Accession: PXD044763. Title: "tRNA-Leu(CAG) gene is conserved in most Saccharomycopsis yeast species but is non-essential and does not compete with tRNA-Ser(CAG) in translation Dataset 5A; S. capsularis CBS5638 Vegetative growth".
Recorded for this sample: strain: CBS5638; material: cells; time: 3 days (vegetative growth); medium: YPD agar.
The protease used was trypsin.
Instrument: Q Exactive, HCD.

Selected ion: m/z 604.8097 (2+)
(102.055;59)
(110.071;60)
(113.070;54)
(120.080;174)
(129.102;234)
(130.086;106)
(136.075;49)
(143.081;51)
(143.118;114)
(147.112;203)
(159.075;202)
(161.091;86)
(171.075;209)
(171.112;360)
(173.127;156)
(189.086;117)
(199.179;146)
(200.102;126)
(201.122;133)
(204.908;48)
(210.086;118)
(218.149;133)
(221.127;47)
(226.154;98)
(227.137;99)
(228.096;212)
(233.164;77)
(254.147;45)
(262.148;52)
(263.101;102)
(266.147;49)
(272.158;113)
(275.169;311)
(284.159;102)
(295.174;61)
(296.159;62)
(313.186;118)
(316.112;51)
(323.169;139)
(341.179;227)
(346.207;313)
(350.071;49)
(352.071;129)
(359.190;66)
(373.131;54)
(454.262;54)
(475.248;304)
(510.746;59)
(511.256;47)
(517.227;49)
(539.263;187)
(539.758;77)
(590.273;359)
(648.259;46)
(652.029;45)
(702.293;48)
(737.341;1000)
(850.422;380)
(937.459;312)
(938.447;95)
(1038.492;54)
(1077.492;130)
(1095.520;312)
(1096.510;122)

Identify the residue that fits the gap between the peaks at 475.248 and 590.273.
The separation is 115.025, consistent with aspartate (D) at residue mass 115.027.

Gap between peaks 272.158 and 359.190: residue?
That is a gap of 87.032, so it matches serine (S) (residue mass 87.032).

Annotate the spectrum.
147.11 (y1 +K), 218.15 (y2 +A), 275.17 (y3 +G), 346.21 (y4 +A), 475.25 (y5 +E), 590.27 (y6 +D), 737.34 (y7 +F), 850.42 (y8 +L), 937.46 (y9 +S), 1038.49 (y10 +T), 1095.52 (y11 +G), 171.11 (b2 +IG), 272.16 (b3 +T), 359.19 (b4 +S), 129.10 (y1-H2O), 130.09 (y1-NH3), 201.12 (y2-NH3), 510.75 (y10-H2O++), 539.26 (y11-H2O++), 539.76 (y11-NH3++), 254.15 (b3-H2O), 341.18 (b4-H2O), 454.26 (b5-H2O), 143.12 (a2), 159.08 (internal-GT), 161.09 (internal-TS-CO), 171.08 (internal-TS-H2O), 189.09 (internal-TS), 200.10 (internal-AGA), 263.10 (internal-FD), 316.11 (internal-DEA), 373.13 (internal-DEAG), 102.06 (E immonium), 120.08 (F immonium)

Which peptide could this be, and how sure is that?
- IGTSLFDEAGAK | high, 99%